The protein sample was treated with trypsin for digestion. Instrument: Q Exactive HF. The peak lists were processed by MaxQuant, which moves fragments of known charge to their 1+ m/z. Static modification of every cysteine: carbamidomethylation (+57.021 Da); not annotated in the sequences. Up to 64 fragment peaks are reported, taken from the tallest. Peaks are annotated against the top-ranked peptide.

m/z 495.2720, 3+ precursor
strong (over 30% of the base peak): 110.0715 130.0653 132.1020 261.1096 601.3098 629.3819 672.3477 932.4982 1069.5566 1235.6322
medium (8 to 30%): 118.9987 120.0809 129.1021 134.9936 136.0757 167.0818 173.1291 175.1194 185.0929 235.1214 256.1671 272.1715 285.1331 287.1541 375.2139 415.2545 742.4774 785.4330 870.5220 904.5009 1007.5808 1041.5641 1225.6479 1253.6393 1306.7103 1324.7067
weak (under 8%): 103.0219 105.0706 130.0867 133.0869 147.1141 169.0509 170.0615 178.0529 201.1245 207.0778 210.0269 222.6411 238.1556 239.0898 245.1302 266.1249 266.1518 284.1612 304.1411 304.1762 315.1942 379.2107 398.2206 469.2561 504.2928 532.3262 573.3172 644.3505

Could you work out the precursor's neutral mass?
With 1.00728 as the proton mass, (m/z − 1.00728) × 3 = 1482.794 Da.

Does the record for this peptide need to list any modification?
Nope.

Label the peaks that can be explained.
132.1020 -> y1 | 415.2545 -> y4 | 304.1762 -> b2 | 375.2139 -> b3 | 601.3098 -> b5 | 672.3477 -> b6 | 785.4330 -> b7 | 932.4982 -> b8 | 1069.5566 -> b9 | 1253.6393 -> b11 | 1235.6322 -> b11-H2O | 573.3172 -> a5 | 644.3505 -> a6 | 904.5009 -> a8 | 1041.5641 -> a9 | 1225.6479 -> a11 | 167.0818 -> PS-H2O internal | 185.0929 -> PS internal | 266.1518 -> PSV-H2O internal | 284.1612 -> PSV internal | 285.1331 -> FH internal | 398.2206 -> LFH internal | 469.2561 -> ALFH internal | 110.0715 -> imm. H | 120.0809 -> imm. F

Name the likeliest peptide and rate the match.
  FRAPEALFHPSVL (prob. 99%)

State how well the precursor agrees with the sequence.
Error -2.8 ppm vs. calculated m/z 495.2734.

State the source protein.
Actin (ACT1, P60010, Saccharomyces cerevisiae), residues 255 to 267.

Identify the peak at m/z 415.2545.
At m/z 415.2545 the ion is y4, which denotes the last 4 residues (PSVL), charge 1+.

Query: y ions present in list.
y1 and y4.